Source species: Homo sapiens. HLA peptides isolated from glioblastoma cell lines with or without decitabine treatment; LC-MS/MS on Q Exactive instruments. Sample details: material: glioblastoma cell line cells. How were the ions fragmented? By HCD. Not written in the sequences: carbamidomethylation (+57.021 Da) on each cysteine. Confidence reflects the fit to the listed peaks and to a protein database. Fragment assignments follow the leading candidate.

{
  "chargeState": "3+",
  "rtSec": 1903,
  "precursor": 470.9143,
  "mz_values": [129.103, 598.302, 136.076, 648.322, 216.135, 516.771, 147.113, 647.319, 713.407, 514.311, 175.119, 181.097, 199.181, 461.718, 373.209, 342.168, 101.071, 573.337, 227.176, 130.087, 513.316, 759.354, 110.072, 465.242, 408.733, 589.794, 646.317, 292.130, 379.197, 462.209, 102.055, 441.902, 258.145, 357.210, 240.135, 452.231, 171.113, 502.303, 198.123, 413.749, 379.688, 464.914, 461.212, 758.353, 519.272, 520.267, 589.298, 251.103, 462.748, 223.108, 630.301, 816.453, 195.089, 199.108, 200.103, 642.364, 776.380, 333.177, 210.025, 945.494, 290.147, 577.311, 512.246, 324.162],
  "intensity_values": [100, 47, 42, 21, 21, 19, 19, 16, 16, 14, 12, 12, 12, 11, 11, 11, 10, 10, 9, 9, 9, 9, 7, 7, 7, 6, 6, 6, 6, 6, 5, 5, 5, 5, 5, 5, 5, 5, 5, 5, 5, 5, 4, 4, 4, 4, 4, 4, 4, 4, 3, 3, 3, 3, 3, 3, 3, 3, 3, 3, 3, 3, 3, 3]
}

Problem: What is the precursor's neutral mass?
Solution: 1409.721 Da, from (m/z − 1.00728) × 3.

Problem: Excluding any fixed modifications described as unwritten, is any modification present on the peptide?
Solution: Modifications to report: none.

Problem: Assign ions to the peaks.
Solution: 147.113 y1 +K | 502.303 y4 +NLQ | 573.337 y5 +A | 816.453 y7 +DK | 408.733 y7++ | 945.494 y8 +E | 516.771 y9++ +S | 598.302 y10++ +Y | 441.902 y11+++ +K | 216.135 b2 +SK | 379.197 b3 +Y | 512.246 b9++ | 129.103 y1-H2O | 130.087 y1-NH3 | 258.145 y2-NH3 | 589.298 y10-H2O++ | 589.794 y10-NH3++ | 198.123 b2-H2O | 199.108 b2-NH3 | 181.097 b3-H2O++ | 464.914 parent-H2O+++ | 465.242 parent-NH3+++ | 101.071 imm Q | 102.055 imm E | 136.076 imm Y

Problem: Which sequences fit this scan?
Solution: SKYSEDKANLQK
Confidence: 99%